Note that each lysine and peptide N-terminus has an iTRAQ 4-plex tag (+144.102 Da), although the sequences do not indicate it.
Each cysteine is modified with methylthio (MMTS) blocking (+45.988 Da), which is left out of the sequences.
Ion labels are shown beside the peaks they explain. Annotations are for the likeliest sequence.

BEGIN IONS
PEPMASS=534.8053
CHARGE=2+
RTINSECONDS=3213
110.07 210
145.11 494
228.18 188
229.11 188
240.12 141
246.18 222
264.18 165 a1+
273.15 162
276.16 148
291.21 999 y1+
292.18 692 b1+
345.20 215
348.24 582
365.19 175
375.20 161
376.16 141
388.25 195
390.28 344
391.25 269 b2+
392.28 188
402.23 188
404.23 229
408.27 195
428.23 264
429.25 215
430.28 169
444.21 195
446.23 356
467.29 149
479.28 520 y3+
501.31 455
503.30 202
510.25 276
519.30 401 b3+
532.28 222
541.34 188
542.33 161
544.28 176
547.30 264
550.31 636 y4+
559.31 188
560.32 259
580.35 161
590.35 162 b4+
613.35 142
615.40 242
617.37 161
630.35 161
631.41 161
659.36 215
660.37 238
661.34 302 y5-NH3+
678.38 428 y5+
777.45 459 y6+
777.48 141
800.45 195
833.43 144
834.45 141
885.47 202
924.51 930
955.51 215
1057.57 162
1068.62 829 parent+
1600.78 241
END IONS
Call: FVQAMGK
Estimated confidence: 99%
Other possibilities: none close
Formula: C43[13C]6H81N11[15N]2O11S | Monoisotopic mass: 1067.6041 Da | Mass error: -7.5 ppm | Matched intensity: 33% | Bonds covered: 5 of 6 | Measured neutral mass: 1067.596 Da | Order taken from the database: M5-G6

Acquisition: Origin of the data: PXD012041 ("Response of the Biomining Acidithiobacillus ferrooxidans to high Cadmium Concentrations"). The sample originates from Acidithiobacillus ferrooxidans ATCC 53993. The study asks how the biomining acidophile Acidithiobacillus ferrooxidans ATCC 53993 copes with high cadmium concentrations. Cells grown without cadmium, cells adapted to 100 mM CdSO4 and cells given a 60 min shock in 75 mM CdSO4 were compared by iTRAQ 4-plex quantitative proteomics. The three labelled samples were pooled into one mix, which was injected three times as technical replicates. Recorded for this sample: strain: ATCC 53993; material: cells; itraq mix: control (114), adapted to 100 mM CdSO4 (115), 60 min shock in 75 mM CdSO4 (116). The proteins had been digested by trypsin. MS/MS acquired on TripleTOF 5600.